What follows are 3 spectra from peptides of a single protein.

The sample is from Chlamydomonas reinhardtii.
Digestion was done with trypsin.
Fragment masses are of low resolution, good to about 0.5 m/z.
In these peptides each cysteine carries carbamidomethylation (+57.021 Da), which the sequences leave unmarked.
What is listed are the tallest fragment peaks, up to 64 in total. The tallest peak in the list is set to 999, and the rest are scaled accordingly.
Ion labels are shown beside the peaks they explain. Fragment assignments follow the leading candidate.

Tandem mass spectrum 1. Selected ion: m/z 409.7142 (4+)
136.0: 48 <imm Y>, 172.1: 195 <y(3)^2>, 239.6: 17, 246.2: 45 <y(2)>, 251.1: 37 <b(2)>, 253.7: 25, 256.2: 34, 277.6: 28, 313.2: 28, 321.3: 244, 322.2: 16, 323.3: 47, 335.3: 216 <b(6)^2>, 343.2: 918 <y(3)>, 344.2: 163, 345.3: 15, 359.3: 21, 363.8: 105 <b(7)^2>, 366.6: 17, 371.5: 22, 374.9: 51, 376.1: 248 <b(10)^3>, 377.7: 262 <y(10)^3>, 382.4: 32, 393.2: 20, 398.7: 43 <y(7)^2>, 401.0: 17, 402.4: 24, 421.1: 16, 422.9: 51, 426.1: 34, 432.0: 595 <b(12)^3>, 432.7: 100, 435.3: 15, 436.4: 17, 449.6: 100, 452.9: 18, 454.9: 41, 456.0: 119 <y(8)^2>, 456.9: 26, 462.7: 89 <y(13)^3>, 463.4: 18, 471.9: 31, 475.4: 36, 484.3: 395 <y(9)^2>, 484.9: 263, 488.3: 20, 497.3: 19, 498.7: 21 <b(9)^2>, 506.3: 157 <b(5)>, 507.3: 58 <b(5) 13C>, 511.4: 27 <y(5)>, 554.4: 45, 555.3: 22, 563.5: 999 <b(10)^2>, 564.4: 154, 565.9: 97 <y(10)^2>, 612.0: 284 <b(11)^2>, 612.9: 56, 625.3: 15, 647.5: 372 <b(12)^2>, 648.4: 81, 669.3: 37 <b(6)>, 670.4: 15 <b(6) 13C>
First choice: LHPSAYGNREPAPAR
P(correct): 99%
Runners-up: none

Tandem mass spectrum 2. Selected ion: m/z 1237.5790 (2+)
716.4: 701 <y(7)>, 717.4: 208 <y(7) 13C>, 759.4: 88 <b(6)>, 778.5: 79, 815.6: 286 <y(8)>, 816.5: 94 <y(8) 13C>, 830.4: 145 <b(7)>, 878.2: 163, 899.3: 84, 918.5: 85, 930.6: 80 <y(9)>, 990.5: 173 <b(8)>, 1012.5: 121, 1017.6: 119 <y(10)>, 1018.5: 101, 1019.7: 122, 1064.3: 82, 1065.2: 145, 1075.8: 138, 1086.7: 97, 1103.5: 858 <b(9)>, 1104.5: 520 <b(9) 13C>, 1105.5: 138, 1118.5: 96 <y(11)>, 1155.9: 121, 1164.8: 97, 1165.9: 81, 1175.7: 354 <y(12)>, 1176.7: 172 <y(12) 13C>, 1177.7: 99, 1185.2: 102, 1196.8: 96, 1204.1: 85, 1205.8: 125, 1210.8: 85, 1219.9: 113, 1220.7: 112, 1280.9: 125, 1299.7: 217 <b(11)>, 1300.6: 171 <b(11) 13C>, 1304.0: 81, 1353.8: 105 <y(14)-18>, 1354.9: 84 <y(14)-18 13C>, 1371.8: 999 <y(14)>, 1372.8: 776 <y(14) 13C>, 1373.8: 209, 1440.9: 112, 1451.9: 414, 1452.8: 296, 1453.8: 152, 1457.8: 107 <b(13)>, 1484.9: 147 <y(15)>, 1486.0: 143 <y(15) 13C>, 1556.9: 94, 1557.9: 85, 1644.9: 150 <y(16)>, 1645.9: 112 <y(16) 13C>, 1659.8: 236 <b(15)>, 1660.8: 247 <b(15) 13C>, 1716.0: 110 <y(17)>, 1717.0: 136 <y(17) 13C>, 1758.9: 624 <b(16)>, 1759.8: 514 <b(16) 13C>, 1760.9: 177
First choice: FHCEGQACLPVGTSDVPGQSTVK
P(correct): 99%
Runners-up: none

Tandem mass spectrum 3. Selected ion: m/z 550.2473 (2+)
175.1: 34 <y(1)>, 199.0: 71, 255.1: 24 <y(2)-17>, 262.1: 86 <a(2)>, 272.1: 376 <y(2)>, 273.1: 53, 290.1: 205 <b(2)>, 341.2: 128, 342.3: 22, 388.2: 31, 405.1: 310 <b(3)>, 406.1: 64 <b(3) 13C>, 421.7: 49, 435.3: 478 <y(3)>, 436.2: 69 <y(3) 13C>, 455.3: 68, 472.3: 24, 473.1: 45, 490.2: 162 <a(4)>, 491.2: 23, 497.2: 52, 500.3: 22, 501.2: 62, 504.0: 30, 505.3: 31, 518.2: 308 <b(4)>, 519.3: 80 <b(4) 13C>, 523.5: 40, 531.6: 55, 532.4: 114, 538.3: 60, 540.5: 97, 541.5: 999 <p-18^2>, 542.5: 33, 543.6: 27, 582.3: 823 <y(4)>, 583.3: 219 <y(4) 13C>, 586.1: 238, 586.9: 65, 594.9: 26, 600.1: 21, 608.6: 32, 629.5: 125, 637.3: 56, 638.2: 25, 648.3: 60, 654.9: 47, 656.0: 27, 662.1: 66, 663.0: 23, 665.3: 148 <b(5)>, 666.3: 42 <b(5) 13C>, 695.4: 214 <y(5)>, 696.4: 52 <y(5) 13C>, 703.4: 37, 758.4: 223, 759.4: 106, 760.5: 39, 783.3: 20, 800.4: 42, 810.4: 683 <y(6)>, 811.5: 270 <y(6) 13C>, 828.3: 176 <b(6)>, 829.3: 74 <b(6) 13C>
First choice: CEDIFYPR
P(correct): 99%
Runners-up: none

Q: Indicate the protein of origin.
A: Casein kinase II subunit beta (CHLRE_01g016556v5, A0A2K3E5T0).

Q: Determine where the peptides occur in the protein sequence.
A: FHCEGQACLPVGTSDVPGQSTVK (146-168), CEDIFYPR (174-181), LHPSAYGNREPAPAR (226-240).

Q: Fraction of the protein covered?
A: 46 of 284 residues (16%).